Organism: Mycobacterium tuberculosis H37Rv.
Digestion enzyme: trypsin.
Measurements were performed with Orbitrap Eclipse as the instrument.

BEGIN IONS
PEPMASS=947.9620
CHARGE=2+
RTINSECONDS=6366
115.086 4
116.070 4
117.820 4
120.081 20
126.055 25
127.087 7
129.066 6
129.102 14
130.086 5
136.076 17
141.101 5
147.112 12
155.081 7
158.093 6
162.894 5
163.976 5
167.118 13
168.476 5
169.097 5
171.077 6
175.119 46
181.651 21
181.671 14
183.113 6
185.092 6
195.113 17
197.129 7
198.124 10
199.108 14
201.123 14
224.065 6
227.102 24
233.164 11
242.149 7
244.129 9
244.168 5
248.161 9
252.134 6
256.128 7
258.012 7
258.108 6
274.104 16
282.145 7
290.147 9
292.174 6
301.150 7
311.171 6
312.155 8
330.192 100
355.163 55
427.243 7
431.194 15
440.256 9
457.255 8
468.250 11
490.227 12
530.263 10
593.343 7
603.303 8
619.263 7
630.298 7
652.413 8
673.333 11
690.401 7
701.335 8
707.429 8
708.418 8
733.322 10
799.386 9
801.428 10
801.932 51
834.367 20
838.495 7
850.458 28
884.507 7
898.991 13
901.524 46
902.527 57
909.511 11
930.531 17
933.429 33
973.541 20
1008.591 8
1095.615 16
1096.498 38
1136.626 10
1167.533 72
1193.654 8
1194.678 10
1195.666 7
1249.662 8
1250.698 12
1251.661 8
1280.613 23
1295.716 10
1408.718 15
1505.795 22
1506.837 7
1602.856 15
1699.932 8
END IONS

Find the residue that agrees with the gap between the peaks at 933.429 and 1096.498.
Difference 163.069, in line with tyrosine (Y) (residue mass 163.063).

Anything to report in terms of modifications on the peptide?
No reportable modification.

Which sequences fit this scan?
  LFPEQIAYVTNEAEDR, confident

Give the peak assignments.
ion	m/z
y1	175.119
y2	290.147
y4	490.227
y5	619.263
y6	733.322
y7	834.367
y8	933.429
y9	1096.498
y10	1167.533
y11	1280.613
y1-NH3	158.093
a2	233.164
int. PEQ	355.163
int. PEQI	468.250
F immonium	120.081
Y immonium	136.076

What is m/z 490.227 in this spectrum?
You are looking at y4 at m/z 490.227, which corresponds to the last 4 residues (AEDR), charge 1+.

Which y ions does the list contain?
y1, y2, y4, y5, y6, y7, y8, y9, y10 and y11.